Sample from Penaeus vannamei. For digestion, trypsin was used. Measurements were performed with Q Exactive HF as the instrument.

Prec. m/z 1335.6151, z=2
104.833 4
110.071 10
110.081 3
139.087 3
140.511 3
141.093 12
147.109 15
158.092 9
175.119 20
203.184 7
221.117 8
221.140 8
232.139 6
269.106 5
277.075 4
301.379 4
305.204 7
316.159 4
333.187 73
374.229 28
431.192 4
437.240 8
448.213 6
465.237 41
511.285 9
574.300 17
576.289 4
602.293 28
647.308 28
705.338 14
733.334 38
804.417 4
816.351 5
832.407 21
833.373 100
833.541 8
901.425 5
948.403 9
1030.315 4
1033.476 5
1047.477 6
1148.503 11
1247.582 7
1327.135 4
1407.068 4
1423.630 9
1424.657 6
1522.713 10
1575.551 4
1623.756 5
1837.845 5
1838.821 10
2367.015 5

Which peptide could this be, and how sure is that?
[+304.2054]-C[+57.0215]HMVSNDVGGYVVDGEAQDTGR - firm

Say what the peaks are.
110.071 (imm. H); 158.092 (y(1)-NH3); 175.119 (y(1)); 232.139 (y(2)); 269.106 (internal-HM); 316.159 (y(3)-NH3); 333.187 (y(3)); 431.192 (y(4)-NH3); 437.240 (a(1)); 448.213 (y(4)); 465.237 (b(1)); 574.300 (a(2)); 602.293 (b(2)); 647.308 (y(6)); 705.338 (a(3)); 733.334 (b(3)); 804.417 (a(4)); 816.351 (y(8)-NH3); 832.407 (b(4)); 833.373 (y(8)); 901.425 (b(5)-H2O); 948.403 (y(9)); 1033.476 (b(6)); 1047.477 (y(10)); 1148.503 (b(7)); 1247.582 (b(8)); 1423.630 (y(14)); 1522.713 (y(15)); 1623.756 (b(12)); 1837.845 (b(14)); 1838.821 (y(18))

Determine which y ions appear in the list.
y1, y2, y3, y4, y6, y8, y9, y10, y14, y15 and y18.

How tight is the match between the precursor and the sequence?
Theoretical m/z = 1335.6131, thus error = +1.5 ppm.

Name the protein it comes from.
Alpha glucosidase (glu, Q9NFY8), residues 58 to 79; the same sequence is also encoded elsewhere (other genes: 1).